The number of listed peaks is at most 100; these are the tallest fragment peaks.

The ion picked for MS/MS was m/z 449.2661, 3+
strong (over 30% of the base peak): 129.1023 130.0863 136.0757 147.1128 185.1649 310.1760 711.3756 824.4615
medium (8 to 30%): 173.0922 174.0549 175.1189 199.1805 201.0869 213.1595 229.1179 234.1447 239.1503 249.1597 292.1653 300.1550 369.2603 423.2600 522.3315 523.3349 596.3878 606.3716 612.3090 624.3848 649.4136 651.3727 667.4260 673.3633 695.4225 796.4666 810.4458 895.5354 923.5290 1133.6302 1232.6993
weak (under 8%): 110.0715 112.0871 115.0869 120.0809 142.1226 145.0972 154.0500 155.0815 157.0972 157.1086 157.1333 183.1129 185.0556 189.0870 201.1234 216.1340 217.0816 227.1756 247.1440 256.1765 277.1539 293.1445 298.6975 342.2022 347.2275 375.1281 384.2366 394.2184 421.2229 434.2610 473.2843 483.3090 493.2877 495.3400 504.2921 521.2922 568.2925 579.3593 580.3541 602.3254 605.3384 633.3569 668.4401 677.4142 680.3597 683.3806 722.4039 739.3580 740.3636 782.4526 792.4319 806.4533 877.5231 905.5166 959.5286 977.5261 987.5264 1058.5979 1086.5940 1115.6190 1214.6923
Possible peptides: {"LVRPGTAEVIYK": "99%"}
Formula: C62H104N16O17
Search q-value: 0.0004
Neutral mass: 1344.776 Da
Order not shown by the fragments: P4-G5
Fragment ions: 147.1128 y1, 310.1760 y2, 423.2600 y3, 522.3315 y4, 651.3727 y5, 722.4039 y6, 977.5261 y9, 1133.6302 y10, 1232.6993 y11, 213.1595 b2, 369.2603 b3, 523.3349 b5, 624.3848 b6, 695.4225 b7, 824.4615 b8, 923.5290 b9, 129.1023 y1-H2O, 130.0863 y1-NH3, 292.1653 y2-H2O, 633.3569 y5-H2O, 1115.6190 y10-H2O, 1214.6923 y11-H2O, 606.3716 b6-H2O, 677.4142 b7-H2O, 806.4533 b8-H2O, 905.5166 b9-H2O, 185.1649 a2, 495.3400 a5, 596.3878 a6, 667.4260 a7, 796.4666 a8, 895.5354 a9, 145.0972 internal TA-CO, 155.0815 internal PG, 173.0922 internal TA, 201.0869 internal AE, 201.1234 internal EV-CO, 229.1179 internal EV, 249.1597 internal IY-CO, 256.1765 internal VR, 277.1539 internal IY, 300.1550 internal AEV, 342.2022 internal EVI, 112.0871 immonium R-NH3, 136.0757 immonium Y

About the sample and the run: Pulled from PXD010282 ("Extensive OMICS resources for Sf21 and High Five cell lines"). The study covers Spodoptera frugiperda and Trichoplusia ni. Experimental condition: strain: Sf21; material: cells; extract: tryptic peptides, high pH reversed-phase prefractionated; method: MaxQuant Andromeda peak list, HCD FTMS. The protease used was trypsin. Multiply charged fragments may be listed at their singly charged m/z, since the data were charge-deconvoluted.